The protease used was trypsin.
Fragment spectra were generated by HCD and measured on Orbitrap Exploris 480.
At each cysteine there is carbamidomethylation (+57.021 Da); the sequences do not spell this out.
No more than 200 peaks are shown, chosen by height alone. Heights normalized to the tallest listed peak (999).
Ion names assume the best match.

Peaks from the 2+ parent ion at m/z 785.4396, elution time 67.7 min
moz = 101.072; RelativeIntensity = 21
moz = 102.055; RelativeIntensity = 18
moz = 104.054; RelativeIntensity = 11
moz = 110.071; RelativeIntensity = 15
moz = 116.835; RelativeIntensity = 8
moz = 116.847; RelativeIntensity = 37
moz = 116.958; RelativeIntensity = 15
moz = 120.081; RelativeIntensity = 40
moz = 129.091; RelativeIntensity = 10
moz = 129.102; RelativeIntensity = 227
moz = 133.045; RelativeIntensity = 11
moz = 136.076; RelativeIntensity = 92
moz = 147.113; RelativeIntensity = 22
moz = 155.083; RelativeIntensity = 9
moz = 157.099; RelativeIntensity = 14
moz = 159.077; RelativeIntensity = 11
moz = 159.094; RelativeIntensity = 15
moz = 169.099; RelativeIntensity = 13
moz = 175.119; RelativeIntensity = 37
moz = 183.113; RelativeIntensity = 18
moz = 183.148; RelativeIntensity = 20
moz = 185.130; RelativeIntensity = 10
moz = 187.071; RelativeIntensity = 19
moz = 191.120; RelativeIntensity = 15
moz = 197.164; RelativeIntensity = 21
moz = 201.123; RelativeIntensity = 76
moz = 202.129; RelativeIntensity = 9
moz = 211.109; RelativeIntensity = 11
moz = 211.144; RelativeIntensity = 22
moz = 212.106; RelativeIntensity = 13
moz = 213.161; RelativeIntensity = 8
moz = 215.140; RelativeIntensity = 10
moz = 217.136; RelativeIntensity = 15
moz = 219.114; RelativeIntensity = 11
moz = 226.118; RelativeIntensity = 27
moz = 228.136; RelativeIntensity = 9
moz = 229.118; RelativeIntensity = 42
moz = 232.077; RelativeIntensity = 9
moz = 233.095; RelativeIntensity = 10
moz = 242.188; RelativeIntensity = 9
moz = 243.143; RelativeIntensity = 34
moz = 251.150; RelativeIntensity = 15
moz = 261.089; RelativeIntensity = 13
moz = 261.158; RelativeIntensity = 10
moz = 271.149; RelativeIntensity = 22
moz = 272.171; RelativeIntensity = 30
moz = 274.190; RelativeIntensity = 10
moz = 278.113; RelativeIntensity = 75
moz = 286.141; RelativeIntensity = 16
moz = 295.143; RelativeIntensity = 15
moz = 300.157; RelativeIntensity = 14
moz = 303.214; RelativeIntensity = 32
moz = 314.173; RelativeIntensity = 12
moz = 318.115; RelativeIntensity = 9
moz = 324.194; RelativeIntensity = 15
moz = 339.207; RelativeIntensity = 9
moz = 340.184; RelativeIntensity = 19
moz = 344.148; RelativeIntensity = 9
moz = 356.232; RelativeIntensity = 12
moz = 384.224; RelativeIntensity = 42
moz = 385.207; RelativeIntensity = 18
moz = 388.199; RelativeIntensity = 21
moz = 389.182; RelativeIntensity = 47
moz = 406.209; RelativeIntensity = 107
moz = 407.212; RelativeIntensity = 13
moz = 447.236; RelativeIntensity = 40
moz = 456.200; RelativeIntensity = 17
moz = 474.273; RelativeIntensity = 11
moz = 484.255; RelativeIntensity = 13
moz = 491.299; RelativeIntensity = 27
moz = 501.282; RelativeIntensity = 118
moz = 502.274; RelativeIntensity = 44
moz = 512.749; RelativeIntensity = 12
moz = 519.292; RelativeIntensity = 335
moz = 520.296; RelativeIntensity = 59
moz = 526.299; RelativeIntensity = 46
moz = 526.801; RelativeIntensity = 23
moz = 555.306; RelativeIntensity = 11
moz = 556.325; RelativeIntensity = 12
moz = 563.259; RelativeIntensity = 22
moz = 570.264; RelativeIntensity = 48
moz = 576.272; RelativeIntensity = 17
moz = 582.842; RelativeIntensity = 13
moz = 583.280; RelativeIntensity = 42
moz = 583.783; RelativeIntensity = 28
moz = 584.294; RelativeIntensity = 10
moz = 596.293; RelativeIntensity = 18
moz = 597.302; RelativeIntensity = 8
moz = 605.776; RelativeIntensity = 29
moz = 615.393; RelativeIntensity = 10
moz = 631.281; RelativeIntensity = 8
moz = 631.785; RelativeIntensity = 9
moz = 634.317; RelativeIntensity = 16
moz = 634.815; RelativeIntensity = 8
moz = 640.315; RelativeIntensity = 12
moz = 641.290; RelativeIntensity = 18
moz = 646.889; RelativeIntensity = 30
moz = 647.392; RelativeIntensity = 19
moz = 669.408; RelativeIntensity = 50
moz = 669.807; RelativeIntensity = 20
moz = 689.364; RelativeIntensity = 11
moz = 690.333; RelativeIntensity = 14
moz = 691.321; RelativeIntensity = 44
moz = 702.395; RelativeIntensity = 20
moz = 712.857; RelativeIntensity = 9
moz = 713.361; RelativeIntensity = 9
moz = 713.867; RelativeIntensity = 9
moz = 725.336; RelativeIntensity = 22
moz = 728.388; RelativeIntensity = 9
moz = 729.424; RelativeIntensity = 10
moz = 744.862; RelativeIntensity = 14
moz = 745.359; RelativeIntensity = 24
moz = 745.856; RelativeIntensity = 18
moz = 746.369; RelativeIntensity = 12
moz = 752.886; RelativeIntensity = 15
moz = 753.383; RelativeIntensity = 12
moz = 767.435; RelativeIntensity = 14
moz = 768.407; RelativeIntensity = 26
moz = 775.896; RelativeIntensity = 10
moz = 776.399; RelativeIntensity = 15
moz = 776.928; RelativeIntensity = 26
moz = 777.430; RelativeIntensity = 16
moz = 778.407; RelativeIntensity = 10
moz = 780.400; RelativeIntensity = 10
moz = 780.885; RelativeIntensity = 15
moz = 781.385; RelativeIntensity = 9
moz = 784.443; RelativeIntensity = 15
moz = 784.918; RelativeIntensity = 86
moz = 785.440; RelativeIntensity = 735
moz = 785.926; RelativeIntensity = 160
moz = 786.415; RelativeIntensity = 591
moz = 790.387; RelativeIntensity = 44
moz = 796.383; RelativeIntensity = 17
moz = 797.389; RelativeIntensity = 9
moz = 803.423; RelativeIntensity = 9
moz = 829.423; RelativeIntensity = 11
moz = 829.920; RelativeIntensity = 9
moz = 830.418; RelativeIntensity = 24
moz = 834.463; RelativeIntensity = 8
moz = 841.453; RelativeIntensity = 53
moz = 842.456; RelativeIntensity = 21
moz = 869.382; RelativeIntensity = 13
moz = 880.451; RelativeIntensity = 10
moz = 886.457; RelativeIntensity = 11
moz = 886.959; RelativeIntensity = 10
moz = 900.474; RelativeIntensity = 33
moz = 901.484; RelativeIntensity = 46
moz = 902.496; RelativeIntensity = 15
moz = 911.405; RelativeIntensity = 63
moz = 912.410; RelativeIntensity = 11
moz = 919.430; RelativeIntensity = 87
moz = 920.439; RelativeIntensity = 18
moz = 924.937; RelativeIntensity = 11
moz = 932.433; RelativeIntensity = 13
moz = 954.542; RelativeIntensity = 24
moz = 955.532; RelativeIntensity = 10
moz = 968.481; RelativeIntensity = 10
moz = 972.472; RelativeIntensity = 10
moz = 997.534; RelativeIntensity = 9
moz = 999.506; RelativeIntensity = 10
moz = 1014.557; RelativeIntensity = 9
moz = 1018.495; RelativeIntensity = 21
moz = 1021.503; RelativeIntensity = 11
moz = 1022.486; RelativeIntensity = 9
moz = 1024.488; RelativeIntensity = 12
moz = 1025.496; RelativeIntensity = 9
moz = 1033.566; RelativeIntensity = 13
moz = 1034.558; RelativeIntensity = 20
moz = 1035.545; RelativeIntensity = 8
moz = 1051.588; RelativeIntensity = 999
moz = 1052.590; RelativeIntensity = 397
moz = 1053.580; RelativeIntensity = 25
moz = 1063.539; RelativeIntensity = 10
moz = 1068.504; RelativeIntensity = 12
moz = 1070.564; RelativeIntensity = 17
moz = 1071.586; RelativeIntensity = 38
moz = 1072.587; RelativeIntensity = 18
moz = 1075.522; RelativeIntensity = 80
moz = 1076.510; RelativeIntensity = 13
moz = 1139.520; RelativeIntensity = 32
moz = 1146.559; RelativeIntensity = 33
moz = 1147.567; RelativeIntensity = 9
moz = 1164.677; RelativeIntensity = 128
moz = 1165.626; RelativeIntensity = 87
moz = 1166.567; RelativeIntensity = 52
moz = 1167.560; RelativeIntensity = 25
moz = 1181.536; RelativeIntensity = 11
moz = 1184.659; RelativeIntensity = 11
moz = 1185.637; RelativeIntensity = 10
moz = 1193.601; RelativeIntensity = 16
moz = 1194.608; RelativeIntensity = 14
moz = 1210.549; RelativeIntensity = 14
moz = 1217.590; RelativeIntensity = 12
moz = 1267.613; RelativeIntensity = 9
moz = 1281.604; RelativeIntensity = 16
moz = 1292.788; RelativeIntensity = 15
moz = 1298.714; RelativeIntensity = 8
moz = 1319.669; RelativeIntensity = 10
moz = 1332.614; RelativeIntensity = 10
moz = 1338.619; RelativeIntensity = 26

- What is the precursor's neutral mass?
  1568.865 Da, which is the difference m/z − 1.00728 multiplied by 2.

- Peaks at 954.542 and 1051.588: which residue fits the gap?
  Observed difference: 97.046. Matching residue: proline (P). Residue mass: 97.053.

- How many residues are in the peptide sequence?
  A total of 14 residues.

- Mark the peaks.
    175.12 y1 +R
  272.17 y2 +P
  556.33 y5 +NGI
  669.41 y6 +I
  841.45 y8 +GD
  954.54 y9 +L
  1051.59 y10 +P
  526.30 y10 2+
  1164.68 y11 +L
  582.84 y11 2+
  646.89 y12 2+ +K
  278.11 b2 +YN
  406.21 b3 +K
  519.29 b4 +L
  729.42 b6 +PL
  901.48 b8 +GD
  1014.56 b9 +I
  1185.64 b11 +NG
  1298.71 b12 +I
  1033.57 y10-H2O
  1034.56 y10-NH3
  261.09 b2-NH3
  388.20 b3-H2O
  389.18 b3-NH3
  501.28 b4-H2O
  502.27 b4-NH3
  997.53 b9-NH3
  491.30 a4
  776.93 precursor-NH3 2+
  785.44 precursor 2+
  183.15 int LP-CO
  201.12 int DI-CO
  211.14 int LP
  228.14 int IN
  229.12 int DI
  242.19 int KL
  243.14 int NK
  286.14 int LGD
  356.23 int NKL
  136.08 immonium Y
  202.13 int DI-CO M+1
  407.21 b3 M+1
  520.30 b4 M+1
  526.80 y10 2+ M+1
  647.39 y12 2+ M+1
  777.43 precursor-NH3 2+ M+1
  842.46 y8 M+1
  1052.59 y10 M+1

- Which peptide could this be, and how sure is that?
  YNKLPLGDINGIPR
Confidence: 0.99
Probable co-eluting peptide: RNPPMEADLDAAGVEVQCERV (3+, m/z 786.04): b2 271.15, y2 274.19, y4 563.26, b5 596.29, y5 691.32, b6 725.34, y6 790.39, b7 796.38, b8 911.41, y7 919.43, y8 1018.50, b9 1024.49, y9 1075.52, b10 1139.52, y10 1146.56, b11 1210.55, y11 1217.59, y12 1332.61, b13 1338.62